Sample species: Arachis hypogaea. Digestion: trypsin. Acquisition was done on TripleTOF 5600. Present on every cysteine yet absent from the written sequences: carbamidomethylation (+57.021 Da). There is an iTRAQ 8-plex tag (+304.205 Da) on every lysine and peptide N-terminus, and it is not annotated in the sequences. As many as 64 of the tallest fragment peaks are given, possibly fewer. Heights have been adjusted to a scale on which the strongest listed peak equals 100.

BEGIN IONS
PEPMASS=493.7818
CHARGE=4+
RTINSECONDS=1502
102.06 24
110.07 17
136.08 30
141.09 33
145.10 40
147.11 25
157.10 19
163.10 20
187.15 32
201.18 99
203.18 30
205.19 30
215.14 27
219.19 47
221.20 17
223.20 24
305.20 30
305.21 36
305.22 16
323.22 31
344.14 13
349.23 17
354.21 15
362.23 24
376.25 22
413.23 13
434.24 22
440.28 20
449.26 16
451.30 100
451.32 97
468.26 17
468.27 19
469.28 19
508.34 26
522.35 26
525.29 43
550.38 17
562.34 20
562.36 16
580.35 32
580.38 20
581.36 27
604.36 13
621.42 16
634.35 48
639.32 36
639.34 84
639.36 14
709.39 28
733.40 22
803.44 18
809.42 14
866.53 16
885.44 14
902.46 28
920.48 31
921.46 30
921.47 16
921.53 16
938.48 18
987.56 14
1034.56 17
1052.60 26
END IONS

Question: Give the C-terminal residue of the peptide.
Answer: Lysine, i.e. K.

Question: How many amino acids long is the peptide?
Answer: It contains 12 residues.

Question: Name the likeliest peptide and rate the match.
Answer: YGNPTTIVLEEK 0.99

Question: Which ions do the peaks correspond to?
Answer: 451.32 -> y(1); 639.34 -> b(3); 525.29 -> b(2); 305.21 -> whole tag; 580.35 -> y(2); 920.48 -> b(6)-H2O; 136.08 -> immonium Y; 921.46 -> b(6)-NH3; 709.39 -> y(3); 102.06 -> immonium E; 440.28 -> a(1); 562.34 -> y(2)-H2O; 468.27 -> b(1); 938.48 -> b(6); 1034.56 -> b(7)-NH3; 921.47 -> b(6)-H2O 13C; 921.53 -> y(5); 413.23 -> internal-PTTI

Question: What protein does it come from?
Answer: plant cystathionine gamma-synthase (Ahy_B04g073227, A0A444ZQ45), residues 197 to 208 (shared; other genes: 1).

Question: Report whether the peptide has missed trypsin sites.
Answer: No site was missed.

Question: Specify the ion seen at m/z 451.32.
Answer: m/z 451.32: y(1), the last residue (K), charge 1+.

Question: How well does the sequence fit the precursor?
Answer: We calculate m/z 493.7857, so the error is -8.0 ppm.